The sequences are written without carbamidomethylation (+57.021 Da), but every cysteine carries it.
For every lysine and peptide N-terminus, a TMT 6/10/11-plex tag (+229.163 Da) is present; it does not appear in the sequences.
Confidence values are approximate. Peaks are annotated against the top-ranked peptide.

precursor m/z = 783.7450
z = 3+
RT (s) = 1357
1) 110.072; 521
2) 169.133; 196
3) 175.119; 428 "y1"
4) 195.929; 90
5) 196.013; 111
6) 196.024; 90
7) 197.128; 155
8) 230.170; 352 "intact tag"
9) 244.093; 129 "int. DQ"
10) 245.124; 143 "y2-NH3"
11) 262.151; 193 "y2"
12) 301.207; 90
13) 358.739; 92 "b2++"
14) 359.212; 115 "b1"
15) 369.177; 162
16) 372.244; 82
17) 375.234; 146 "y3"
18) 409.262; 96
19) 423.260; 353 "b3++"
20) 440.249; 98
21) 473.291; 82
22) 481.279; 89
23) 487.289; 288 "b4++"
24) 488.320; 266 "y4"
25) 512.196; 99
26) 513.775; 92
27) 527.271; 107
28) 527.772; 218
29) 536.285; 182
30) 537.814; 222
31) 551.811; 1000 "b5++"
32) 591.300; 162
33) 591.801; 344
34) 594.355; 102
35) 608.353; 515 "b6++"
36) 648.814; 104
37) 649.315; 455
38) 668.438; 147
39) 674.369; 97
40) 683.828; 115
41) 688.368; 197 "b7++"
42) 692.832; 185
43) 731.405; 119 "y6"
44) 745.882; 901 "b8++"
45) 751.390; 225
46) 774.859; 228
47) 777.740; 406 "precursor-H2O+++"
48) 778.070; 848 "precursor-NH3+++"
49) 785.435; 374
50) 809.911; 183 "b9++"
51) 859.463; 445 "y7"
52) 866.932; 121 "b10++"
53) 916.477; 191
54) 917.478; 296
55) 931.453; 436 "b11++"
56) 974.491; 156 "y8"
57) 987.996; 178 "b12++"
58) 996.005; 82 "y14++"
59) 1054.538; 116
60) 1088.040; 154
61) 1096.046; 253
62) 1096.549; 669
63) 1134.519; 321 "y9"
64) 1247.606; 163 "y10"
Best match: EKEQEICDQNEIISR (very strong, 99%)
Chemical formula: C92[13C]8H167N25[15N]2O35S
Monoisotopic mass: 2348.2048 Da
Mass error: +3.6 ppm
Bonds covered: 14 of 14
Measured neutral mass: 2348.213 Da
Residues whose order the peaks leave open: none

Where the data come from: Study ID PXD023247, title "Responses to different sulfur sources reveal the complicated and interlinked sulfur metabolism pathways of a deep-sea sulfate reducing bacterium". The sample was sourced from Oceanidesulfovibrio marinus. Sample details: run type: fraction series; strain: CS1; material: cells. Cleaved with trypsin. MS2 spectra: HCD, acquired on Q Exactive Plus.